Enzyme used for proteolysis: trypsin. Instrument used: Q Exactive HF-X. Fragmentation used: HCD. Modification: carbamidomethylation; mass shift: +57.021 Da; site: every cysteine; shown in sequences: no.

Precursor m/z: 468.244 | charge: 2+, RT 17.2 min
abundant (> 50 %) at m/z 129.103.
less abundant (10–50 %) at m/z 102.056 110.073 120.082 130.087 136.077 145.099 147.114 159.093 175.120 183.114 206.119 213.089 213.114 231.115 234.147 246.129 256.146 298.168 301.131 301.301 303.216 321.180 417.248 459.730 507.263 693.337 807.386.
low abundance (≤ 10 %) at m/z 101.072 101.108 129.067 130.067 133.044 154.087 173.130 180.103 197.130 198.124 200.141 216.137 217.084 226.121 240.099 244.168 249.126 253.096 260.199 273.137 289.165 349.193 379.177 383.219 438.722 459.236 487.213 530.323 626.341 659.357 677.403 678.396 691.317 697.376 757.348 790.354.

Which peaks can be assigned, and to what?
y1 (147.114), y2 (234.147), y3 (321.180), y4 (507.263), y5 (693.337), y6 (807.386), y1-H2O (129.103), y1-NH3 (130.087), y2-H2O (216.137), y6-NH3 (790.354), b2-NH3 (226.121), a1 (101.108), parent-H2O 2+ (459.236), parent-NH3 2+ (459.730), int NWW (487.213), W immonium (159.093)

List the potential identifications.
KNWWSSK
Probability correct: 99%

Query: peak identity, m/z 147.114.
m/z 147.114 is due to y1, that is, the last residue (K), charge 1+.